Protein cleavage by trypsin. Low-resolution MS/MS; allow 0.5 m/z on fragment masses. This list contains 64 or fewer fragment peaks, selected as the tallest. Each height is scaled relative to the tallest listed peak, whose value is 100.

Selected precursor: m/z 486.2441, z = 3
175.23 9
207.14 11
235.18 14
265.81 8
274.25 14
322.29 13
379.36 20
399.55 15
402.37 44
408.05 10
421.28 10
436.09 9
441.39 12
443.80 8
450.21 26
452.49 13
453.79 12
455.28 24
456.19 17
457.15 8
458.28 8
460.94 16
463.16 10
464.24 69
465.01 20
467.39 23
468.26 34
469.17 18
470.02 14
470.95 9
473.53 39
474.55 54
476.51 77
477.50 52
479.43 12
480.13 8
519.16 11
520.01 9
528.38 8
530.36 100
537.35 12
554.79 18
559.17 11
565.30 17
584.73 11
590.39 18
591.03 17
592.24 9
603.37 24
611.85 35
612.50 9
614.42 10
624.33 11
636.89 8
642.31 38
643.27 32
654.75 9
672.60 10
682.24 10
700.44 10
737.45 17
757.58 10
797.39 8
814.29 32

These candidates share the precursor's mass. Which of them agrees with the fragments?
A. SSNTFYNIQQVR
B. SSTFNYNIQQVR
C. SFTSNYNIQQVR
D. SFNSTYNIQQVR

Answer: D

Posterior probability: 0.99
Ions assigned: y1+ = 175.23; a2+ = 207.14; b2+ = 235.18; y2+ = 274.25; y6++ = 379.36; y3+ = 402.37; b4+ = 436.09; y7++ = 460.94; b8++ = 464.24; b9++ = 528.38; y4+ = 530.36; b5+ = 537.35; y9++ = 554.79; y10++ = 611.85; b6+ = 700.44; y6+ = 757.58; b7-NH3+ = 797.39; b7+ = 814.29